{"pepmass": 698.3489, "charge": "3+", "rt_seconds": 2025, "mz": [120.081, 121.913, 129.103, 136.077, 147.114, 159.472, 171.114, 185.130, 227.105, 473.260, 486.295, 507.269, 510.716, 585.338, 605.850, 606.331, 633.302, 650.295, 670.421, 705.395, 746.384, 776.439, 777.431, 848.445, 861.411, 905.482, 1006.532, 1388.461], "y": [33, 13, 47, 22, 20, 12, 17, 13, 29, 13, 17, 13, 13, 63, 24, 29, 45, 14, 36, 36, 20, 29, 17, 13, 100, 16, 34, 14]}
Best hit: RFDVDIDPETEAVVTMGAK 0.99
Chemical formula: C90H145N23O32S
Theoretical neutral mass: 2092.0147 Da
Precursor mass error: +4.9 ppm
Protein match: Aminotransferase (C3Y92_13280, A0A4P6HN30)
Position in protein: 84-102
Neutral mass: 2092.025 Da
Order not fixed by the main ion series: R1-D5, P8-E9, T15-A18
Peaks accounted for: b7 = 861.411 | y1-H2O = 129.103 | b5 = 633.302 | y7 = 705.395 | y10 = 1006.532 | immonium F = 120.081 | internal PE = 227.105 | y8 = 776.439 | y6 = 606.331 | b6 = 746.384 | y1 = 147.114 | internal AV = 171.114 | y9 = 905.482 | b11-H2O++ = 650.295 | y5 = 507.269

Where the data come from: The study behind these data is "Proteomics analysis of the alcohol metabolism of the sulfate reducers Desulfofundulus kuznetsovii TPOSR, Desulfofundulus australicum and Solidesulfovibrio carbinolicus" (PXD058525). Digestion: trypsin. Acquisition details: instrument Orbitrap Exploris 480, fragmentation HCD.